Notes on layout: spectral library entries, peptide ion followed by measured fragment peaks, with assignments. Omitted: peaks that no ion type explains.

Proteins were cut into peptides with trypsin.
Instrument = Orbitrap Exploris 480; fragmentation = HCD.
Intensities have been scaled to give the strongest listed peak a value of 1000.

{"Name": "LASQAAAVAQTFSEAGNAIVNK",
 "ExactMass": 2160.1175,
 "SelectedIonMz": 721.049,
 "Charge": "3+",
 "m_z": [101.071, 102.055, 120.081, 129.102, 147.112, 157.133, 185.128, 244.165, 254.149, 261.157, 360.225, 613.330, 712.408, 715.413, 786.449, 911.505, 915.479, 994.533, 1002.521, 1149.588],
 "intensity": [180, 458, 1000, 432, 294, 209, 210, 164, 167, 470, 232, 174, 268, 302, 294, 182, 215, 319, 428, 173],
 "label": ["Imm-Q", "Imm-E", "Imm-F", "y1-H2O", "y1", "a2", "b2", "a3", "b3-H2O", "y2", "y3", "b7", "b8", "y7", "y8", "b10", "y9", "b11-H2O", "y10", "y11"]}
Estimated probability: 99%

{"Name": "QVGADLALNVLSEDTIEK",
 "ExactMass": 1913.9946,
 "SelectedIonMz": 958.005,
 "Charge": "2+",
 "m_z": [200.139, 228.134, 244.093, 276.155, 312.155, 330.166, 453.210, 454.193, 567.278, 638.315, 821.388, 934.472, 948.999, 964.515, 1033.537, 1147.583, 1260.668, 1331.704, 1444.787, 1559.818, 1687.879],
 "intensity": [486, 254, 186, 128, 193, 1000, 139, 514, 359, 313, 447, 523, 497, 182, 277, 643, 614, 561, 230, 172, 382],
 "label": ["a2", "b2", "int. GAD", "y2", "int. LSE-H2O", "int. LSE", "b5-H2O", "b5-NH3", "b6-NH3", "b7-NH3", "y7", "y8", "precursor-H2O^2", "b10-NH3", "y9", "y10", "y11", "y12", "y13", "y14", "y16"]}
Estimated probability: 99%

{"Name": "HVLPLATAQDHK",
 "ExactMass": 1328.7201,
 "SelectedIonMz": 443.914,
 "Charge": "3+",
 "m_z": [101.071, 110.071, 129.102, 130.086, 145.097, 147.113, 155.082, 173.092, 209.139, 224.139, 237.134, 266.161, 284.171, 332.208, 350.174, 350.219, 399.198, 447.271, 509.245, 510.234, 527.254, 532.358, 560.354, 598.293, 631.391, 681.332, 699.341, 714.432, 770.377],
 "intensity": [99, 925, 256, 157, 312, 209, 95, 199, 235, 82, 373, 92, 386, 307, 85, 1000, 112, 246, 90, 94, 173, 72, 732, 500, 303, 102, 733, 81, 382],
 "label": ["Imm-Q", "Imm-H", "y1-H2O", "y1-NH3", "int. AT-CO", "y1", "int. AT-H2O", "int. AT", "a2", "b4^2", "b2", "y2-H2O", "y2", "b3-H2O", "y6^2", "b3", "y3", "b4", "y4-H2O", "y4-NH3", "y4", "a5", "b5", "y5", "b6", "y6-H2O", "y6", "b7-H2O", "y7"]}
Estimated probability: 99%

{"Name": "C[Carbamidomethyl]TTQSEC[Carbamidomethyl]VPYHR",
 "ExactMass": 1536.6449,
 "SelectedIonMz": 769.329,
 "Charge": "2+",
 "m_z": [110.072, 133.043, 175.119, 230.113, 234.091, 244.076, 262.087, 312.177, 345.123, 363.134, 473.180, 561.208, 572.292, 579.254, 638.794, 671.360, 760.827, 831.397, 960.443, 1047.469, 1158.487, 1175.518, 1276.581],
 "intensity": [61, 51, 208, 60, 180, 56, 284, 112, 174, 109, 51, 40, 1000, 55, 49, 115, 65, 250, 172, 500, 83, 243, 235],
 "label": ["Imm-H", "a1", "y1", "int. TQ", "a2", "b2-H2O", "b2", "y2", "b3-H2O", "b3", "b4-H2O", "b5-NH3", "y4", "y9-H2O^2", "y10^2", "y5", "precursor-NH3^2", "y6", "y7", "y8", "y9-NH3", "y9", "y10"]}
Estimated probability: 99%

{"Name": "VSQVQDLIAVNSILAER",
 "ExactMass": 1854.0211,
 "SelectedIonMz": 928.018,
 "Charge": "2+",
 "m_z": [101.071, 175.119, 200.139, 216.097, 228.134, 244.094, 297.155, 304.161, 315.166, 343.161, 357.176, 375.198, 386.240, 414.234, 443.225, 456.243, 488.283, 524.280, 525.270, 542.293, 601.368, 639.310, 657.319, 688.398, 742.412, 752.396, 770.404, 802.441, 825.968, 865.482, 866.458, 901.511, 954.526, 972.547, 1085.631, 1198.715, 1313.741, 1424.778, 1441.802, 1540.868],
 "intensity": [281, 97, 33, 77, 58, 26, 185, 46, 297, 52, 40, 102, 62, 143, 45, 40, 104, 23, 27, 56, 28, 33, 97, 78, 37, 55, 123, 361, 26, 31, 24, 320, 73, 1000, 583, 219, 367, 68, 447, 146],
 "label": ["Imm-Q", "y1", "int. QV-CO", "int. SQ", "int. QV", "int. QD", "b3-H2O", "y2", "b3", "int. VQD", "int. QDL", "y3", "a4", "b4", "int. SQVQ", "int. VQDL", "y4", "b5-H2O", "b5-NH3", "b5", "y5", "b6-H2O", "b6", "y6", "a7", "b7-H2O", "b7", "y7", "y15-H2O^2", "b8-H2O", "b8-NH3", "y8", "b9", "y9", "y10", "y11", "y12", "y13-NH3", "y13", "y14"]}
Estimated probability: 99%

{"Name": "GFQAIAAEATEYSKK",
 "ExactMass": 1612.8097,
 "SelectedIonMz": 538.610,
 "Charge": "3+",
 "m_z": [101.071, 102.055, 120.081, 129.102, 130.087, 136.076, 143.081, 147.113, 157.134, 172.108, 177.102, 185.128, 200.102, 201.087, 205.097, 256.165, 272.123, 275.207, 313.187, 333.155, 343.162, 362.240, 404.194, 513.758, 525.302, 549.272, 605.817, 641.337, 654.346, 696.364, 696.861, 705.366, 755.393, 826.430, 955.466, 1026.506, 1097.544, 1210.626],
 "intensity": [342, 117, 515, 190, 49, 43, 63, 110, 239, 70, 1000, 169, 129, 46, 235, 99, 59, 53, 90, 90, 41, 42, 63, 36, 85, 89, 47, 67, 68, 56, 89, 40, 142, 184, 197, 224, 266, 47],
 "label": ["Imm-Q", "Imm-E", "Imm-F", "y1-H2O", "y1-NH3", "Imm-Y", "int. AA", "y1", "int. AI-CO", "int. QA-CO", "a2", "int. AI", "int. QA", "int. AE", "b2", "int. AIA", "int. AAE", "y2", "int. QAI", "b3", "int. AAEA", "y3", "b4", "y9^2", "y4", "y10^2", "y11^2", "y12^2", "y5", "y13-H2O^2", "y13-H2O^2 M+1", "y13^2", "y6", "y7", "y8", "y9", "y10", "y11"]}
Estimated probability: 99%